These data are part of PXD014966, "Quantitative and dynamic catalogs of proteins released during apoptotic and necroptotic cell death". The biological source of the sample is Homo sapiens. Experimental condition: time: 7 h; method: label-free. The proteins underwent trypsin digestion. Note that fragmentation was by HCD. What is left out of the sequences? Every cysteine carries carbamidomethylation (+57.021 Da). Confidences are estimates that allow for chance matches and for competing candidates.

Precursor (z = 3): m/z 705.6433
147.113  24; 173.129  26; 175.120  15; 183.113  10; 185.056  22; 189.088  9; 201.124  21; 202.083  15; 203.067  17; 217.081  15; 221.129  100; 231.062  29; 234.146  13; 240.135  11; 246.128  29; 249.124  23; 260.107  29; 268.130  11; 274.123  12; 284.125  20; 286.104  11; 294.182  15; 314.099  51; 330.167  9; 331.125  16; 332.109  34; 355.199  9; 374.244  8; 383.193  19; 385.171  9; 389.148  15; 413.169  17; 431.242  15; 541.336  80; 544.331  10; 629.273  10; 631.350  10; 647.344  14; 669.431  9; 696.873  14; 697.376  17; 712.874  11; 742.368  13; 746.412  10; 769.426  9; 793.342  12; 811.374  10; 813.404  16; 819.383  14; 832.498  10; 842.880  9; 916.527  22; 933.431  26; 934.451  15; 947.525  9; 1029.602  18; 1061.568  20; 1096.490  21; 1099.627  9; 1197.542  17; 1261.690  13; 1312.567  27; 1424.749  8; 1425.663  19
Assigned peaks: b3-H2O = 314.099; b3 = 332.109; b2 = 231.062; y10 = 1312.567; y7 = 933.431; y1 = 147.113; y8 = 1096.490; y11 = 1425.663; a2 = 203.067; y9 = 1197.542; b4-H2O = 413.169; y2 = 294.182; y3 = 431.242; internal CLD = 389.148; y6 = 819.383; y12(2+) = 793.342; y4 = 544.331; y13(2+) = 842.880; internal LDT = 330.167
Putative IDs:
- DDTVVCLDTYNCDLHFK	99%
Calculated mass: 2113.9085 Da; Share of listed intensity explained: 32%; Protein match: Heterogeneous nuclear ribonucleoprotein U (HNRNPU, Q00839); Location: 284-300; Neutral mass: 2113.908 Da; Cleavage: one end was not made by the enzyme